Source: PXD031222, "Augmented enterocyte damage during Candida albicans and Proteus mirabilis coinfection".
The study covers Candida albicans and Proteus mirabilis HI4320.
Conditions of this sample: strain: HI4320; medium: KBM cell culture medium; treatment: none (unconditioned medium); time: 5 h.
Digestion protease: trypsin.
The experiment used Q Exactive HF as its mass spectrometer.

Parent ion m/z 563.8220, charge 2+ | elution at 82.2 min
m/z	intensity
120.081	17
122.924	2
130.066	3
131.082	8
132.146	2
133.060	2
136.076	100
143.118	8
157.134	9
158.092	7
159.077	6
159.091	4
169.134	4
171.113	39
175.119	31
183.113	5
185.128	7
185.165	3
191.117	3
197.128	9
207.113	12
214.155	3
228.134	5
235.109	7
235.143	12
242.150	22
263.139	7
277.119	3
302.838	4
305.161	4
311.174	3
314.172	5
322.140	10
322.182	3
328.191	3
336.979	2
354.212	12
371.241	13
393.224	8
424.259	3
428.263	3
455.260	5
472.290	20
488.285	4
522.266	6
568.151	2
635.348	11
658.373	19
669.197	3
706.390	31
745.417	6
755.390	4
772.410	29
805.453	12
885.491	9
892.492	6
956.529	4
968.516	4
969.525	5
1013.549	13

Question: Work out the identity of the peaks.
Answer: 175.119 [y1+ +R], 371.241 [y3+ +PV], 472.290 [y4+ +T], 658.373 [y5+ +W], 772.410 [y6+ +N], 885.491 [y7+ +L], 956.529 [y8+ +A], 1013.549 [y9+ +G], 171.113 [b2+ +IG], 242.150 [b3+ +A], 158.092 [y1-NH3+], 354.212 [y3-NH3+], 455.260 [y4-NH3+], 755.390 [y6-NH3+], 143.118 [a2+], 214.155 [a3+], 159.091 [immonium W]

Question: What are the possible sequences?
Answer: IGALNWTPVR (99%)
Likely also present: SAYVALEAFR (2+), giving 159.077 [b2+], 322.140 [b3+], 393.224 [y3+], 522.266 [y4+], 635.348 [y5+], 706.390 [y6+], 805.453 [y7+], 968.516 [y8+]